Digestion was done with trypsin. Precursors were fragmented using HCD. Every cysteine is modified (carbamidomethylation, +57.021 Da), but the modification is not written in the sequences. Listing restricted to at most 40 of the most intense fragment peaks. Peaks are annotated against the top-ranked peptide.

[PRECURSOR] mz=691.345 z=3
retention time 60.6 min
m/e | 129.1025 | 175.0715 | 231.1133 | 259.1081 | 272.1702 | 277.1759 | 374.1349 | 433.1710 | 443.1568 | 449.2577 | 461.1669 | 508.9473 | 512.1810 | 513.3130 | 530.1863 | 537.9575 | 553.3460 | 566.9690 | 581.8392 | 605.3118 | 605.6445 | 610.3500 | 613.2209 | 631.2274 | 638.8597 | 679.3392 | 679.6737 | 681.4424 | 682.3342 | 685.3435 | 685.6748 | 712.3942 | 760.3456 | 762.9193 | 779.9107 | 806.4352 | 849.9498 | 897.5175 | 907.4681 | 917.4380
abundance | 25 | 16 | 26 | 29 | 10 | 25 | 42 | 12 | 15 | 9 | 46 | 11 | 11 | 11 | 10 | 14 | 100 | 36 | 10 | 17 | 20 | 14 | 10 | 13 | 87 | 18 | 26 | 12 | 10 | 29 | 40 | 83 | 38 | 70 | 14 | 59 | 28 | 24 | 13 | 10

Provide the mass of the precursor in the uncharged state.
2071.013 Da. Working: subtract the proton mass 1.00728 from the m/z, then multiply by 3.

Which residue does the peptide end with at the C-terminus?
Arginine (R)

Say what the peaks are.
175.07 internal-SS, 231.11 a2, 259.11 b2, 272.17 y2, 277.18 y5++, 374.13 b3, 433.17 a4, 443.16 b4-H2O, 449.26 y8++, 461.17 b4, 513.31 y9++, 530.19 b5-H2O, 553.35 y5, 566.97 y16+++, 581.84 y10++, 605.31 y17+++, 605.64 y17+++ 13C, 610.35 y11++, 638.86 y12++, 681.44 y6, 685.34 p-H2O+++, 685.67 p-NH3+++, 712.39 y13++, 760.35 b14++, 762.92 y14++, 806.44 y15++, 849.95 y16++, 897.52 y8, 907.47 y17++

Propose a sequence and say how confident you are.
{"[Gln->pyro-Glu]-QFDSSTFGGHKSEKPALPR": "99%"}